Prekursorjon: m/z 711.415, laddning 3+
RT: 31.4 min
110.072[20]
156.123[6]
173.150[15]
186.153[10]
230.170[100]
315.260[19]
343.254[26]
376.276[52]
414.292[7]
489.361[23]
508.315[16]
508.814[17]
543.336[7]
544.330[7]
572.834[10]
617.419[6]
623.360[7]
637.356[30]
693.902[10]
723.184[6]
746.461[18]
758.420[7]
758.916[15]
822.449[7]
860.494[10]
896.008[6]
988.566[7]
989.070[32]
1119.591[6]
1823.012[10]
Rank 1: (+229.16)-LAEK(+229.16)DEEIEQIK(+229.16)
P(correct): 0.99
Modified residues: a TMT 6/10/11-plex tag on the N-terminus, a TMT 6/10/11-plex tag on K4 and a TMT 6/10/11-plex tag on K12; Elemental formula: C86[13C]12H165N18[15N]3O30; Theoretical neutral mass: 2131.2345 Da; Share of listed intensity explained: 69%; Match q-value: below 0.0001; Neutral mass: 2131.223 Da
Peak assignments: 230.17 cleaved tag, 315.26 a1, 343.25 b1, 376.28 y1, 414.29 b2, 489.36 y2, 508.32 b5++, 508.81 b5++ isotope, 543.34 b3, 572.83 b6++, 617.42 y3, 637.36 b7++, 693.90 b8++, 746.46 y4, 758.42 b9++, 822.45 b10++

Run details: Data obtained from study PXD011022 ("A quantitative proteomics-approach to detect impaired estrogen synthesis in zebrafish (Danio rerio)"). The sample derives from Danio rerio. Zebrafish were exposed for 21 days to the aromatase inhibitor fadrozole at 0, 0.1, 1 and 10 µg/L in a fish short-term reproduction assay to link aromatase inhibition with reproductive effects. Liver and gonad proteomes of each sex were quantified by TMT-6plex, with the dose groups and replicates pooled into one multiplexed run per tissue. Conditions of this sample: material: testis; time: 21 days exposure. Protein cleavage by trypsin. The data come from Q Exactive.